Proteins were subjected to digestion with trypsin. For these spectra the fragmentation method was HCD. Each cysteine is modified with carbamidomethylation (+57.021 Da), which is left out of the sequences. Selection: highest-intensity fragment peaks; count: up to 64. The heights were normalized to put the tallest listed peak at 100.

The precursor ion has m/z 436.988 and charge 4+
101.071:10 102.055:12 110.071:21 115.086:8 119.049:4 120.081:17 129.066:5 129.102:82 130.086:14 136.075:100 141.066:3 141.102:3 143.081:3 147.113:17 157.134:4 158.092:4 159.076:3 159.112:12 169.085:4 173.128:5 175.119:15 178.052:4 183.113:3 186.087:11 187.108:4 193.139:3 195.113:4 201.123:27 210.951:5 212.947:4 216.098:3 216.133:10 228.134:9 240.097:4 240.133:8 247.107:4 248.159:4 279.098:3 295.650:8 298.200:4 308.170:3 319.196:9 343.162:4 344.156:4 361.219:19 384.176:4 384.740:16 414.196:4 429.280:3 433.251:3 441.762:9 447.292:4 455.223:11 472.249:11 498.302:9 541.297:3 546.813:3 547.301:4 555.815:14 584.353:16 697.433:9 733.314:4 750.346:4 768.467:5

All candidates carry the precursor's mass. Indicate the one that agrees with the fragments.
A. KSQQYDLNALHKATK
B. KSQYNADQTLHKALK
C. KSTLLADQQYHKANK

Result: A, KSQQYDLNALHKATK. b and y ion matches: 14 for A, 3 for B and 2 for C.

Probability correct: 0.99
Annotated peaks: 101.071 = Imm-Q | 110.071 = Imm-H | 129.102 = y1-18 | 130.086 = y1-17 | 136.075 = Imm-Y | 147.113 = y1 | 158.092 = internal-NA-28 | 186.087 = internal-NA | 216.098 = internal-SQ | 216.133 = b2 | 228.134 = internal-LN | 248.159 = y2 | 279.098 = internal-YD | 319.196 = y3 | 343.162 = internal-DLN | 344.156 = internal-SQQ | 384.740 = y7^2 | 414.196 = internal-DLNA | 429.280 = y4-18 | 433.251 = y8-17^2 | 441.762 = y8^2 | 447.292 = y4 | 455.223 = b4-17 | 472.249 = b4 | 498.302 = y9^2 | 546.813 = y10-18^2 | 547.301 = y10-17^2 | 555.815 = y10^2 | 584.353 = y5 | 697.433 = y6 | 733.314 = b6-17 | 750.346 = b6 | 768.467 = y7